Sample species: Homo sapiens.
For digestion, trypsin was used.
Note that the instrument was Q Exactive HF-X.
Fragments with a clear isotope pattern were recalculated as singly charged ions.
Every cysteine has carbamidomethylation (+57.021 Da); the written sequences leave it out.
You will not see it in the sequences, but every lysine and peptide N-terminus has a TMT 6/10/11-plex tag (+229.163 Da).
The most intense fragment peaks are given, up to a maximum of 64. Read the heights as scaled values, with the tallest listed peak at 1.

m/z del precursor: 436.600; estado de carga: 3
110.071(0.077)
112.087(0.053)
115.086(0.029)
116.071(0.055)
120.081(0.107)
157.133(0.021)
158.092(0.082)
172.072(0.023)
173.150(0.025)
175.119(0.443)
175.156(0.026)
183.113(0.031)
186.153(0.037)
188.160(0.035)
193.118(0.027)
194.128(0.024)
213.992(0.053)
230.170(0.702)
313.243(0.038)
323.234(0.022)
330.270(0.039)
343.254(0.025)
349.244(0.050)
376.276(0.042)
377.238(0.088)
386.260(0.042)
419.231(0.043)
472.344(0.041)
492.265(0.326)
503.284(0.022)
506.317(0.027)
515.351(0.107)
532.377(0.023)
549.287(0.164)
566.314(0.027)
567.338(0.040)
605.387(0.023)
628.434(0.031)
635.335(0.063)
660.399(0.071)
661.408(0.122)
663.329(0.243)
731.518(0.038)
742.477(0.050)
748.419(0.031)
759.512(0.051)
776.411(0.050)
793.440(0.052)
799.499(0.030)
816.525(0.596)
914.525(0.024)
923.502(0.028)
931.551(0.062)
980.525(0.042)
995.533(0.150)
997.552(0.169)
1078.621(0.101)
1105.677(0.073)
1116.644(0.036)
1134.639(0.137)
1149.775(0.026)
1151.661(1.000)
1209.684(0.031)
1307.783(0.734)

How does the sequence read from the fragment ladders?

The precursor, m/z 436.600 with charge state 3+, has neutral mass 1306.778 Da.

y ions in order from the C-terminus, measured from water plus a proton (19.018):
y1 175.119: +156.101 = R
y2 532.377: +357.258 = K(+229.16)
y 816.525: +284.148 = a gap that fits Q + R (order open)
y 931.551: +115.026 = D
Between the last y ion and the whole peptide (MH+): 376.23 = F with the terminal +229.16

b fragments, read from the N-terminus, starting with one proton (1.007):
b1 377.238: +376.231 = F with the terminal +229.16
b2 492.265: +115.027 = D
b3 549.287: +57.022 = G
b4 663.329: +114.042 = N
b5 776.411: +113.082 = L/I
From the last b ion to the whole peptide (MH+, less water): 513.36 = a gap that fits K(+229.16) + R (order open)

The match is FDGNLKR (calculated mass 1306.776 Da). The steps do not tell L from I, so the letters chosen there are not shown by the ladders.

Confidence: 99%
Assigned peaks: 112.087 immonium R-NH3, 120.081 immonium F, 158.092 y1-NH3, 175.119 y1, 230.170 intact tag, 323.234 y3^2, 349.244 a1, 377.238 b1, 492.265 b2, 515.351 y2-NH3, 532.377 y2, 549.287 b3, 567.338 b6^2, 628.434 y3-NH3, 635.335 a4, 663.329 b4, 742.477 y4-NH3, 748.419 a5, 776.411 b5, 799.499 y5-NH3, 816.525 y5, 914.525 y6-NH3, 931.551 y6, 1116.644 b6-NH3, 1307.783 parent